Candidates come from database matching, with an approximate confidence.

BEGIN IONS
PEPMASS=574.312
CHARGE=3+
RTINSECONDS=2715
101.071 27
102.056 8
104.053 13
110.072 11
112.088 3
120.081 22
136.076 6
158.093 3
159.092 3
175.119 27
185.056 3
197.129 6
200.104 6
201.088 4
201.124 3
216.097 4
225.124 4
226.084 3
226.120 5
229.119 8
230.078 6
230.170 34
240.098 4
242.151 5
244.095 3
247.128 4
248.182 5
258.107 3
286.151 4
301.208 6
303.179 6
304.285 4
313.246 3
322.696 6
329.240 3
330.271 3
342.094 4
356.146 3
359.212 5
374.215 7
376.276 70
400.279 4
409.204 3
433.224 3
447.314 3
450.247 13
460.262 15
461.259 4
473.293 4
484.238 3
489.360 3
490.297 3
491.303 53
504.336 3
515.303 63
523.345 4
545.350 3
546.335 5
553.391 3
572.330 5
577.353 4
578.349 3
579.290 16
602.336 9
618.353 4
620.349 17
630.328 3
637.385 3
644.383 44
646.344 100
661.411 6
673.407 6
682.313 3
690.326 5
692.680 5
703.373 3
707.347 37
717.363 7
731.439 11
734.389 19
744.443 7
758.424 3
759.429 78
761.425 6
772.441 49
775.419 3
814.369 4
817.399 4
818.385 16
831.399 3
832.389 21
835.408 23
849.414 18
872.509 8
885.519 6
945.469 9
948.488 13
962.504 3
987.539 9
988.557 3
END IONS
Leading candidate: [+229.1629]-AVDMLLDNEDK[+229.1629] (almost certain)
Chemical formula: C68[13C]8H127N15[15N]2O25S | Calculated monoisotopic mass: 1719.9119 Da | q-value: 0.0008 | Order not shown by the fragments: none
Annotated peaks:
102.06 → E immonium
104.05 → M immonium
201.12 → internal LD-CO
216.10 → internal NE-CO
226.08 → internal NE-H2O
229.12 → internal LD
230.08 → internal DN
230.17 → intact tag
244.10 → internal NE
301.21 → b1
376.28 → y1
400.28 → b2
473.29 → y2-H2O
491.30 → y2
515.30 → b3
602.34 → y3-H2O
618.35 → a4
620.35 → y3
646.34 → b4
717.36 → y4-NH3
734.39 → y4
759.43 → b5
831.40 → y5-H2O
832.39 → y5-NH3
849.41 → y5
872.51 → b6
945.47 → y6-NH3
962.50 → y6
987.54 → b7

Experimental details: The biological source of the sample is Rattus norvegicus. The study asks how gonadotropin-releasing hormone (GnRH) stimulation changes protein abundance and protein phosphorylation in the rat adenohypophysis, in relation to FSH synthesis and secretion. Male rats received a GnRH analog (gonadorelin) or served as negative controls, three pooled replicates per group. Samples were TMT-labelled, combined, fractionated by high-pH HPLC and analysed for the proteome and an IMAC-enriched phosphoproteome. The sample: material: adenohypophysis; multiplexed conditions: negative control and GnRH (gonadorelin) treated. The proteins had been digested by trypsin. MS2 spectra: HCD, acquired on Q Exactive HF.